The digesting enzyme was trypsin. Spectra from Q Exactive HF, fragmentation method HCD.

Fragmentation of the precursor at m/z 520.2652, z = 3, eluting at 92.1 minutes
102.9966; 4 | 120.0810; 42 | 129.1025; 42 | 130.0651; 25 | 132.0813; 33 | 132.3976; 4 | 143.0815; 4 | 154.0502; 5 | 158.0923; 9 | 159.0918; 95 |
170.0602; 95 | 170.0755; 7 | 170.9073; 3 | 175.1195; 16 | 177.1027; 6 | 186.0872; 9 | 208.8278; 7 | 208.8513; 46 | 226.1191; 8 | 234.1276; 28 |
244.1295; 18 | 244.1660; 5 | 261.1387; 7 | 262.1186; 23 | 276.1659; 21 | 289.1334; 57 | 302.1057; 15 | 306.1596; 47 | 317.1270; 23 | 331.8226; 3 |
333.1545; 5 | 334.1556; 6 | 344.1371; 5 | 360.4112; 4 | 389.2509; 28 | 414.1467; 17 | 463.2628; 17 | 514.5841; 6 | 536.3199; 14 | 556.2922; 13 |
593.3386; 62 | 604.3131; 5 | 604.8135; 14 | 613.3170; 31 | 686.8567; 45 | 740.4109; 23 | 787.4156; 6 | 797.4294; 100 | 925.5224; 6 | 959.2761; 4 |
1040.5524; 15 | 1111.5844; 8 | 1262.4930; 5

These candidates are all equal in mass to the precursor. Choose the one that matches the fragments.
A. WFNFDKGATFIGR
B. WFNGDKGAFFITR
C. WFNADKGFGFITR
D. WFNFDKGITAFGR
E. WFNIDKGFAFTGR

C

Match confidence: high
Ions assigned:
mz,ion
797.4294,y(7)
159.0918,imm W
593.3386,y(5)
306.1596,a(2)
686.8567,y(12)++
120.0810,imm F
613.3170,y(11)++
389.2509,y(3)
262.1186,internal-FN
740.4109,y(6)
276.1659,y(2)
244.1295,internal-DK
463.2628,y(8)++
175.1195,y(1)
1040.5524,y(9)
536.3199,y(4)
604.8135,y(11)-NH3++
556.2922,y(10)++
158.0923,y(1)-NH3
186.0872,internal-NA
1111.5844,y(10)
925.5224,y(8)
514.5841,p-NH3+++
334.1556,b(2)
333.1545,internal-FNA
604.3131,y(11)-H2O++